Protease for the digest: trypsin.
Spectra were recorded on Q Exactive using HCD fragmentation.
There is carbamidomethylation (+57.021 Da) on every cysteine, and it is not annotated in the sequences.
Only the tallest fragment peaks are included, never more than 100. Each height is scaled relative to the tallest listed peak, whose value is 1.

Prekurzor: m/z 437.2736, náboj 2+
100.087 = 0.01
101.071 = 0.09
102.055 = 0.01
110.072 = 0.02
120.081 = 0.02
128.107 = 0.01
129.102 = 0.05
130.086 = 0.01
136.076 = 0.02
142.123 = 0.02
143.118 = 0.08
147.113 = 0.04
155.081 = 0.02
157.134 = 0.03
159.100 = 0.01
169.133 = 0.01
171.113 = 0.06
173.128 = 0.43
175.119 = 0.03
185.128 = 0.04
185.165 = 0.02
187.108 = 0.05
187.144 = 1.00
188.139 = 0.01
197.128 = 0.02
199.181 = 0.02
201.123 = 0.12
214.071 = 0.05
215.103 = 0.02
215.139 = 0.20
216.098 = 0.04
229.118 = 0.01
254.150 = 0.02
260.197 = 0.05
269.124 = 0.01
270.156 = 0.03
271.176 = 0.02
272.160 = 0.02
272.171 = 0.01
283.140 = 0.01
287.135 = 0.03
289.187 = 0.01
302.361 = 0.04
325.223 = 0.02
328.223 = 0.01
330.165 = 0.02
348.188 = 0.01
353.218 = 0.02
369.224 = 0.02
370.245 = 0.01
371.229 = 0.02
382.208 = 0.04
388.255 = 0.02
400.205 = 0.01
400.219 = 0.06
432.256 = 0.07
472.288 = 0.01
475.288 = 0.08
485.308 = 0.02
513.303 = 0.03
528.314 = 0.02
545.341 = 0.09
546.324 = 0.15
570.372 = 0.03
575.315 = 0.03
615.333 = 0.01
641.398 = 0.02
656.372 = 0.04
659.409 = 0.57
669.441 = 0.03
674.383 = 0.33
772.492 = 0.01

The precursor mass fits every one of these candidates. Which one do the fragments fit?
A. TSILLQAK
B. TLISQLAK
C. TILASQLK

TILASQLK, candidate C.

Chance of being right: 99%
Annotation: 147.11 [y1 +K], 260.20 [y2 +L], 388.26 [y3 +Q], 475.29 [y4 +S], 546.32 [y5 +A], 659.41 [y6 +L], 772.49 [y7 +I], 215.14 [b2 +TI], 328.22 [b3 +L], 129.10 [y1-H2O], 130.09 [y1-NH3], 370.25 [y3-H2O], 371.23 [y3-NH3], 528.31 [y5-H2O], 641.40 [y6-H2O], 197.13 [b2-H2O], 187.14 [a2], 157.13 [int. LA-CO], 185.13 [int. LA], 216.10 [int. SQ], 254.15 [int. LAS-H2O], 269.12 [int. ASQ-H2O], 272.16 [int. LAS], 287.14 [int. ASQ], 400.22 [int. LASQ], 101.07 [immonium Q]